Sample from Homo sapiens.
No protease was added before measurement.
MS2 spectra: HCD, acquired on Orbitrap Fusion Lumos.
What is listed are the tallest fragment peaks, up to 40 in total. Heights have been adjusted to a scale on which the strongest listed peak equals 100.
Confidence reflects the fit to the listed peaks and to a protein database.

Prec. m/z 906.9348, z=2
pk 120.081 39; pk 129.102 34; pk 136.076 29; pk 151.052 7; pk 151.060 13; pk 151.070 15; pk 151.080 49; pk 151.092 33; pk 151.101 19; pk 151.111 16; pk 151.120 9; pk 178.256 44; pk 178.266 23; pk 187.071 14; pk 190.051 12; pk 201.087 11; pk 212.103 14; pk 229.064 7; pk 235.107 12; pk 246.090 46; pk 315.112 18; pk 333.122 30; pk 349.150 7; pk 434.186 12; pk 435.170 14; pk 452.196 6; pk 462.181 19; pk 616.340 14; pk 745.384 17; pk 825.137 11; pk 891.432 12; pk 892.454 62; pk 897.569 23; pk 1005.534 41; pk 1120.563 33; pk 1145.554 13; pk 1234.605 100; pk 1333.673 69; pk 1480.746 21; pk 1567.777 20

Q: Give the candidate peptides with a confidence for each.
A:
1) MNSFVNDIFERIAGEA | 0.99

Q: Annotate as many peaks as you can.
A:
* 120.081 = immonium F
* 187.071 = GE internal
* 201.087 = y2-H2O
* 229.064 = b2-NH3
* 235.107 = SF internal
* 246.090 = b2
* 315.112 = b3-H2O
* 333.122 = b3
* 349.150 = NSF internal
* 462.181 = b4-H2O
* 616.340 = y6
* 745.384 = y7
* 892.454 = y8
* 1005.534 = y9
* 1120.563 = y10
* 1234.605 = y11
* 1333.673 = y12
* 1480.746 = y13
* 1567.777 = y14

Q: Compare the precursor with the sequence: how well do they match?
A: The theoretical m/z is 906.9329, which gives an error of +2.1 ppm.